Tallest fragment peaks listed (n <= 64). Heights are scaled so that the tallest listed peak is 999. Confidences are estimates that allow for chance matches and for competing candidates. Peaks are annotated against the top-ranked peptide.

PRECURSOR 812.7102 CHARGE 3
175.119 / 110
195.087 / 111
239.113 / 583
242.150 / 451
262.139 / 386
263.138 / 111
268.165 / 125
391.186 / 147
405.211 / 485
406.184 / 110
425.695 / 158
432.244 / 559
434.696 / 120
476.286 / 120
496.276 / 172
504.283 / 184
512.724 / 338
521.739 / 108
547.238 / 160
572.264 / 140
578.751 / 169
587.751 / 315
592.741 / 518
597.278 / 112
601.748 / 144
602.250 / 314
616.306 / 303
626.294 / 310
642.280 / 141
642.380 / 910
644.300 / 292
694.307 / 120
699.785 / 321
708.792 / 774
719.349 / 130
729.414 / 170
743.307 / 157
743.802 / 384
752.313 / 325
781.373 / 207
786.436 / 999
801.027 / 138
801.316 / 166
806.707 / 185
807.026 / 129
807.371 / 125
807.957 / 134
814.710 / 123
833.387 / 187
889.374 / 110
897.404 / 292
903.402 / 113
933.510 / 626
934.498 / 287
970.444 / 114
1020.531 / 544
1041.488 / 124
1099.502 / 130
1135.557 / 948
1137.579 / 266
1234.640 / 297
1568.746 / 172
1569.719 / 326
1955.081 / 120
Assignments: 262.139 -> y2 +DK; 432.244 -> y4 +GL; 642.380 -> y6 +PL; 729.414 -> y7 +S; 786.436 -> y8 +G; 933.510 -> y9 +F; 1020.531 -> y10 +S; 1135.557 -> y11 +D; 1234.640 -> y12 +V; 1568.746 -> y15 +SSC(cam); 1099.502 -> y20²⁺; 239.113 -> b2 +HT; 644.300 -> b5 +EYL; 781.373 -> b6 +H; 391.186 -> b6²⁺; 434.696 -> b7²⁺ +S; 521.739 -> b9²⁺ +SS; 601.748 -> b10²⁺ +C(cam); 708.792 -> b12²⁺ +VD; 752.313 -> b13²⁺ +S; 626.294 -> b5-H2O; 425.695 -> b7-H2O²⁺; 512.724 -> b9-H2O²⁺; 592.741 -> b10-H2O²⁺; 642.280 -> b11-H2O²⁺; 699.785 -> b12-H2O²⁺; 743.307 -> b13-H2O²⁺; 616.306 -> a5; 806.707 -> prec-H2O³⁺; 807.026 -> prec-NH3³⁺; 268.165 -> internal-PLG; 496.276 -> internal-PLGLD
Proposed sequence: HTEYLHSSSC(cam)VDSFGSPLGLDK [almost certain]
Chemical formula: C105H158N28O37S; Error: +1.0 ppm; Share of listed intensity explained: 65%; Cleavages seen: 14 of 21; Taxon: Homo sapiens; Order not shown by the fragments: H1-T2, E3-L5, P17-L18, G19-L20, D21-K22

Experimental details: The sample analysed here came from Homo sapiens. Conditions of this sample: strain: K562; treatment: none (nuclear proteome); extract: nuclear extract, FASP digest; method: label-free, SAX fractionation; fraction: SAX pH 4. Digest: trypsin. Note that fragmentation was by HCD.